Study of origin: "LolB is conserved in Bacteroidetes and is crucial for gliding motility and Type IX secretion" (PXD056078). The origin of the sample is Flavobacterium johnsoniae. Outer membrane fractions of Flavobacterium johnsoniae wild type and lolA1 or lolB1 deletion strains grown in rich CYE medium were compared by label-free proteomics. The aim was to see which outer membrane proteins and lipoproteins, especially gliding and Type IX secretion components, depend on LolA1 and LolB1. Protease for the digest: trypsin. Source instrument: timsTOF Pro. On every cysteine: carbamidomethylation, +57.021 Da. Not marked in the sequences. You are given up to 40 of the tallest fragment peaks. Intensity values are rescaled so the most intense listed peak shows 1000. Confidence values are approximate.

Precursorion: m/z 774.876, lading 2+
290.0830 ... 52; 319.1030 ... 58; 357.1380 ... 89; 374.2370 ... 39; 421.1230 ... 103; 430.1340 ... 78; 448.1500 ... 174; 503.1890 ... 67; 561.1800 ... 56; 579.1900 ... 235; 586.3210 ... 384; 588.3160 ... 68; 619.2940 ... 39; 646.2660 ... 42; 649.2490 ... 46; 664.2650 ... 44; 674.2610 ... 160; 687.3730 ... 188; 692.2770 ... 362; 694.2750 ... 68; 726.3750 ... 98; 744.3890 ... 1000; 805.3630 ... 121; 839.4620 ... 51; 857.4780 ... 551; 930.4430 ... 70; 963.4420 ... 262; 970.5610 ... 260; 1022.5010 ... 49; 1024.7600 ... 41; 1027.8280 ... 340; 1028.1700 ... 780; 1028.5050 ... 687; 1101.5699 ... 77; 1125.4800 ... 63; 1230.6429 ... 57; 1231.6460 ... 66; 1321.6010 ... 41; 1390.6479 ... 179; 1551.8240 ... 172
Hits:
1. SACEMLIGTPDNLK - 99%
Modifications: only the fixed ones
Calculated mass: 1547.7324 Da
Bond coverage: 9 of 13
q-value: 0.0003
Taxon: Flavobacterium johnsoniae
Precursor neutral mass: 1547.737 Da
Explained peaks:
  744.39 y(7)
  857.48 y(8)
  586.32 y(5)
  692.28 b(6)
  963.44 b(9)
  970.56 y(9)
  579.19 b(5)
  687.37 y(6)
  1390.65 y(12)
  448.15 b(4)
  674.26 b(6)-H2O
  805.36 b(7)
  421.12 internal CEM
  726.38 y(7)-H2O
  430.13 b(4)-H2O
  1231.65 y(11) M+1
  319.10 b(3)
  1230.64 y(11)
  561.18 b(5)-H2O
  290.08 internal CE
  839.46 y(8)-H2O
  374.24 y(3)